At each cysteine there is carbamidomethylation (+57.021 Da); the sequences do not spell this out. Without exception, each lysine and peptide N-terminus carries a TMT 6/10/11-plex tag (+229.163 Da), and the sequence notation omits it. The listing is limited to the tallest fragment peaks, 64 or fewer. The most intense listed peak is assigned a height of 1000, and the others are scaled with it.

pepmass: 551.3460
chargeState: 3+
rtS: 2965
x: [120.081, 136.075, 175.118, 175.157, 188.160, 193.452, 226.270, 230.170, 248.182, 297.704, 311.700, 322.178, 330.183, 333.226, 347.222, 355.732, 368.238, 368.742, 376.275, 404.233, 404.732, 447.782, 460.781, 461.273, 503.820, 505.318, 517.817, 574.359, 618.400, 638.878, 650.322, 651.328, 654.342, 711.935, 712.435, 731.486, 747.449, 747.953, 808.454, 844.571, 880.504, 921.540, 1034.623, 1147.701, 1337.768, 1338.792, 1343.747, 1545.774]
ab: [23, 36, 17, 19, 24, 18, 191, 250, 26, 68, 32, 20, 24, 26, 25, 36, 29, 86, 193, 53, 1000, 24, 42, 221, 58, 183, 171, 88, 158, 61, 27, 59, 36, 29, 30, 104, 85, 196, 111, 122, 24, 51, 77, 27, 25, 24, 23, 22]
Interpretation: TFSSRLILEK, probability 0.55
Fragment assignments:
y1 376.275
y2 505.318
y3 618.400
y4 731.486
y5 844.571
b5 808.454
b5^2+ 404.732
b6 921.540
b6^2+ 461.273
b7 1034.623
b7^2+ 517.817
b8 1147.701
b8^2+ 574.359
b9^2+ 638.878
imm(F) 120.081
tag ion 230.170

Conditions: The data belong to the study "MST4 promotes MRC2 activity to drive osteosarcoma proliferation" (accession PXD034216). Derived from Homo sapiens. Experimental condition: strain: SaOS-2; material: osteosarcoma cells; tmt mix: MST4 overexpression and empty vector control, three replicates each. Digestion enzyme: trypsin. For these measurements the instrument was Orbitrap Fusion and fragmentation was done by HCD.